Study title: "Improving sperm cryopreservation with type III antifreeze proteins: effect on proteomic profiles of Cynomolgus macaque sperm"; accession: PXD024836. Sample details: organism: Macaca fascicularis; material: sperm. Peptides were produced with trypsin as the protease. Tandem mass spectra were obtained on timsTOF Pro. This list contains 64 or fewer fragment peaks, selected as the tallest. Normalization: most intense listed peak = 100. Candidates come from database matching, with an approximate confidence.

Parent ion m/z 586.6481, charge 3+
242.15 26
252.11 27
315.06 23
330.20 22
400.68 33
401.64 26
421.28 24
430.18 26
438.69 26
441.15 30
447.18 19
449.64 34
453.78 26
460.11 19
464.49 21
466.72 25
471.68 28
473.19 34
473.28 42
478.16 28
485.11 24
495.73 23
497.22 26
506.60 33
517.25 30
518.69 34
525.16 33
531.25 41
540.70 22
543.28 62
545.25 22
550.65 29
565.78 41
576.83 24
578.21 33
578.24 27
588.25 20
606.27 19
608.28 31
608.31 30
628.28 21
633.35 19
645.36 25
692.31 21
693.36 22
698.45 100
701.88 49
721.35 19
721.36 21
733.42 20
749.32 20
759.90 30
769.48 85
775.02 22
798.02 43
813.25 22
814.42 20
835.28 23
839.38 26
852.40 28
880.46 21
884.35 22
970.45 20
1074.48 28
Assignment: IQNHDIMHAIISPLR (high, 99%)
PTMs: none | Chemical formula: C77H128N24O21S | Theoretical neutral mass: 1756.9407 Da | Precursor error: -10.3 ppm | Matched intensity: 24% | Backbone bonds with an ion: 8 of 14 | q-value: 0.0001 | Observed mass: 1756.922 Da | Cleavage: one end was not made by the enzyme | Order not fixed by the main ion series: I1-Q2, I10-R15
Fragment annotation:
m/z 698.45: y6
m/z 769.48: y7
m/z 453.78: y8^2+
m/z 633.35: y11^2+
m/z 701.88: y12^2+
m/z 242.15: b2
m/z 608.28: b5
m/z 721.36: b6
m/z 852.40: b7
m/z 693.36: y12-NH3^2+
m/z 814.42: y14-NH3^2+
m/z 497.22: int. HDIM